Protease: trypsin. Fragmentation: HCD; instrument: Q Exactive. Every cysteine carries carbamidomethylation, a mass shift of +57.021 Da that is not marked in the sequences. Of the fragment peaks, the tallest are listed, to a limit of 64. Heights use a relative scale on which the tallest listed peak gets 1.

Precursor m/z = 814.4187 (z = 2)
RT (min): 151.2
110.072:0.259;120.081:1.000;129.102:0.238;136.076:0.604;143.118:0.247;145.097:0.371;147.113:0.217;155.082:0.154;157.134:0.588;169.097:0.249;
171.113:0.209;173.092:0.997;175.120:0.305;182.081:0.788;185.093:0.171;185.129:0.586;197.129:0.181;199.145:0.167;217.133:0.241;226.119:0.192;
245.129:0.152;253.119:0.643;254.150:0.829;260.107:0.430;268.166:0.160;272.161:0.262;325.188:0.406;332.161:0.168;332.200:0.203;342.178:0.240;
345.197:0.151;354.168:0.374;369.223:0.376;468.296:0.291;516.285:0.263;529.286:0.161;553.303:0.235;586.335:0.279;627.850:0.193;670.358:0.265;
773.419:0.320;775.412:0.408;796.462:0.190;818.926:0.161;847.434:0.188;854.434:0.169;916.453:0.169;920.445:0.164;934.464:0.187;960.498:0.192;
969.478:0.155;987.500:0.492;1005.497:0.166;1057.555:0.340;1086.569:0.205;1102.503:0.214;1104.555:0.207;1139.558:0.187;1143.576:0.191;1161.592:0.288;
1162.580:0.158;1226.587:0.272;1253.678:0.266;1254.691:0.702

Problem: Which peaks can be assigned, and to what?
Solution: 182.08 is y1, 253.12 is y2, 354.17 is y3, 185.13 is b2, 332.20 is b3, 847.43 is b9, 934.46 is b10, 1005.50 is b11, 1161.59 is b13, 516.29 is b5-H2O, 916.45 is b10-H2O, 987.50 is b11-H2O, 1086.57 is b12-H2O, 1143.58 is b13-H2O, 157.13 is a2, 254.15 is int(GLT-H2O), 272.16 is int(GLT), 120.08 is Imm-F, 136.08 is Imm-Y

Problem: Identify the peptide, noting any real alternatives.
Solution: AIFTTGQGASAVGLTAY
Conf.: firm

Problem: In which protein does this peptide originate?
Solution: DNA replication licensing factor MCM2 (MCM2, P49736, Homo sapiens), residues 543 to 559 (shared; other genes: 7).